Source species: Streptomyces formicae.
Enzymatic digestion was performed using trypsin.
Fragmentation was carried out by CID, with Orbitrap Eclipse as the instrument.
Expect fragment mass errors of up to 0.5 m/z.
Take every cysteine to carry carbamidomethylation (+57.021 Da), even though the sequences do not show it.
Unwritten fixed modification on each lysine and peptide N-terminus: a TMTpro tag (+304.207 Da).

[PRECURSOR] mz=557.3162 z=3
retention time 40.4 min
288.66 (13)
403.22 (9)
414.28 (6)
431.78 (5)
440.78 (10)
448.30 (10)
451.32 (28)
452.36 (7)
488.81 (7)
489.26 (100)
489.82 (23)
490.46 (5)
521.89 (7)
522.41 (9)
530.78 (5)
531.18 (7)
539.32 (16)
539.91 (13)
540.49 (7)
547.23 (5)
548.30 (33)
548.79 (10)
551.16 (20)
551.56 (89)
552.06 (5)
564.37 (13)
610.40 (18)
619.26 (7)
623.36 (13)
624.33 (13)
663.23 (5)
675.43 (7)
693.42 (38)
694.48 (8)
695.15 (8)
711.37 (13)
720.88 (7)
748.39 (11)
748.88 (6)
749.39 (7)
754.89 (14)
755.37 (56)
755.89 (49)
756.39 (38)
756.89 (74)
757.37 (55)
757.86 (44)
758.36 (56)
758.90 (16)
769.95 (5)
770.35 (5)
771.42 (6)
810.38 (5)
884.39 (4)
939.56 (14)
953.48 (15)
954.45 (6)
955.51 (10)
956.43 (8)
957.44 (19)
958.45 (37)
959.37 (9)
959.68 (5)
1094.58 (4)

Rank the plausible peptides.
* RDASQDEIK, 99%

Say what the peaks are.
489.26 (b6(2+)), 551.56 (p-18(3+)), 693.42 (y3), 548.30 (a2 or y7(2+)), 451.32 (y1), 610.40 (b8(2+)), 564.37 (y2), 288.66 (b2(2+)), 694.48 (y3 13C), 619.26 (a3), 452.36 (y1 13C), 675.43 (y3-18), 431.78 (b5(2+)), 1094.58 (y7)

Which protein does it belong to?
Chaperone protein DnaJ (dnaJ, A0ABY3WR11), residues 13 to 21.